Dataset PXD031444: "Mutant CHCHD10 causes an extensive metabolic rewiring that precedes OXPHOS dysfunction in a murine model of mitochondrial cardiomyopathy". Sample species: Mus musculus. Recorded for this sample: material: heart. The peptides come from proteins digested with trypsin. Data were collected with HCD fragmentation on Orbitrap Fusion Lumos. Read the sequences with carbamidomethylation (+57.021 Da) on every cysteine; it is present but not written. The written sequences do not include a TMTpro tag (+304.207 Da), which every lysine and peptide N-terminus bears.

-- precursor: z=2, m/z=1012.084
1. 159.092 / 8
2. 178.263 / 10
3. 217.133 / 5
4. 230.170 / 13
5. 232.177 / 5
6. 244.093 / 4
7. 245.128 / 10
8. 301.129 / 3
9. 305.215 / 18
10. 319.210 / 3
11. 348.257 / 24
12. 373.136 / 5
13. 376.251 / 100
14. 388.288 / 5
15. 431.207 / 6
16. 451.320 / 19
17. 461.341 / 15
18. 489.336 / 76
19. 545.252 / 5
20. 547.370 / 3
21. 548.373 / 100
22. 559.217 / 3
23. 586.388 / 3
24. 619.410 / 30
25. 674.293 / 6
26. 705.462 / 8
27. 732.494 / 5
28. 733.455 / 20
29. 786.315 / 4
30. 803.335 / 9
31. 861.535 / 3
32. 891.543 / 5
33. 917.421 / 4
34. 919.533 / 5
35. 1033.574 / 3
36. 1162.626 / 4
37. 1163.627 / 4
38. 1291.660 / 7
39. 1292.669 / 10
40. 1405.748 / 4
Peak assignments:
b_1: 376.25
y_2: 548.37
b_2: 489.34
y_3: 619.41
a_1: 348.26
b_4: 733.46
y_1: 451.32
whole tag: 305.22
a_2: 461.34
internal PF: 245.13
b_8 13C: 1292.67
internal PFWNEE: 803.34
a_4: 705.46
immonium W: 159.09
b_8: 1291.66
internal PFWNE: 674.29
internal PFW: 431.21
internal PF-CO: 217.13
internal PFWN: 545.25
a_5: 891.54
b_5: 919.53
internal NEE: 373.14
y_4: 732.49
internal NE: 244.09
b_7 13C: 1163.63
b_7: 1162.63
b_3: 586.39
internal WN: 301.13
b_6: 1033.57
internal WNEE: 559.22
y_5: 861.54
Shortlist:
1) ALPFWNEEIAPK (near certain, 99%)
PTMs: only the fixed ones
Chemical formula: C84[13C]14H149N17[15N]4O24
Intensity explained: 91%
Bond coverage: 11 of 11
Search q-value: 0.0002
Source protein: Phosphoglycerate mutase 2 (Pgam2, O70250)
Species: Mus musculus